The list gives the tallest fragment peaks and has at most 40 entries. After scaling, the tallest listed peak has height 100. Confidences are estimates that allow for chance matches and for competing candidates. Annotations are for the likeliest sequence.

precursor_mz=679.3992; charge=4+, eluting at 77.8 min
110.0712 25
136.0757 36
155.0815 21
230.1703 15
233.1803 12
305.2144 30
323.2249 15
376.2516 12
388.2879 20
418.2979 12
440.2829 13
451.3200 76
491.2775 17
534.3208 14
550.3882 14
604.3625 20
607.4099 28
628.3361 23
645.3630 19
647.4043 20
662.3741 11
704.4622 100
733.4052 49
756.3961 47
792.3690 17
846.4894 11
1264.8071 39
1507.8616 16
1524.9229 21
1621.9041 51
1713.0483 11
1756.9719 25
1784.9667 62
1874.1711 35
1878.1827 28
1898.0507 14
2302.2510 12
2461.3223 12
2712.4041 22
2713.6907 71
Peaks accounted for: 1264.81 (y9), 1524.92 (y11), 534.32 (b2), 647.40 (b3), 136.08 (Imm-Y), 305.21 (intact tag)
Top hit: [TMTpro]-QTIIDTVDPYPVGK[TMTpro]PPLPR
How sure: tentative
Alternatives: [TMTpro]-LEGFISAIPANIRIYDSVK[TMTpro] [speculative]
The evidence is split between these peptides.
Neutral mass: 2713.568 Da

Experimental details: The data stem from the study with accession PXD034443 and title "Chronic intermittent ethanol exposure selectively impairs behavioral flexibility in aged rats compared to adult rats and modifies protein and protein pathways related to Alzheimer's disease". The analysed material came from Rattus norvegicus. Sample conditions: material: hippocampus; time: aged (70 weeks old at start); tmt mix: ethanol gavage and water gavage rats; fraction: 8. The sample was digested using trypsin. The mass spectrometer was Q Exactive HF.